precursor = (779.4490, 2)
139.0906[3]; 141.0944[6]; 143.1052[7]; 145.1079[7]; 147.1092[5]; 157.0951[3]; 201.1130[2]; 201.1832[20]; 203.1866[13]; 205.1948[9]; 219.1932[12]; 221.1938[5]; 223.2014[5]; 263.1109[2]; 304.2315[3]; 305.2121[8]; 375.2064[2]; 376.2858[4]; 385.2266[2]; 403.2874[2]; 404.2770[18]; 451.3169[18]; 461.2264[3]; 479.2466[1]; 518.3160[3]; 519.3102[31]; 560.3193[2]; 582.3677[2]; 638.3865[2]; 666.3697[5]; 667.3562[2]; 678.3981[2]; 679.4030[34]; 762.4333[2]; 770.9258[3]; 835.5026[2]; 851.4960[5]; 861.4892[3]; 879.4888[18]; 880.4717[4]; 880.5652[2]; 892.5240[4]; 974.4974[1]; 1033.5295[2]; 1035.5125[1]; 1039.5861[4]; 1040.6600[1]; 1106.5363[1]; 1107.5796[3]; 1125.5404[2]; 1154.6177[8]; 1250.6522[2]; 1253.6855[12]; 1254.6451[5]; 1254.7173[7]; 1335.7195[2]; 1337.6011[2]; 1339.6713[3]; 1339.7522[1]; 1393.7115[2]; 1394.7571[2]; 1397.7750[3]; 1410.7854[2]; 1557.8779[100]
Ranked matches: {"[iTRAQ8plex]-VDFNVPMK[iTRAQ8plex]": 0.99}
Calculated mass: 1556.8846 Da | Cleavages seen: 6 of 7 | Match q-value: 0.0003 | Order not fixed by the main ion series: N4-V5
Fragment ions: y1 = 451.32, y2 = 582.37, y3 = 679.40, y5 = 892.52, y6 = 1039.59, y7 = 1154.62, b1 = 404.28, b2 = 519.31, b3 = 666.37, b5 = 879.49, b7 = 1107.58, b5-H2O = 861.49, a1 = 376.29, a3 = 638.39, a5 = 851.50, precursor-NH3(2+) = 770.93, cleaved tag = 305.21

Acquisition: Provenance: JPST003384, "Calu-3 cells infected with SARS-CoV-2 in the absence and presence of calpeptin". The sample analysed here came from Homo sapiens. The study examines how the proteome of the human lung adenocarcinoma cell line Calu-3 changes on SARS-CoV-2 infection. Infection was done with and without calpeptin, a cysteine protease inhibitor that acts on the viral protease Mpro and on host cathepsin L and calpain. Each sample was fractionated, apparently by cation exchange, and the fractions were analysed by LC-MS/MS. Experimental condition: strain: Calu-3; material: cells. The digestion used trypsin. Recorded on TripleTOF 5600.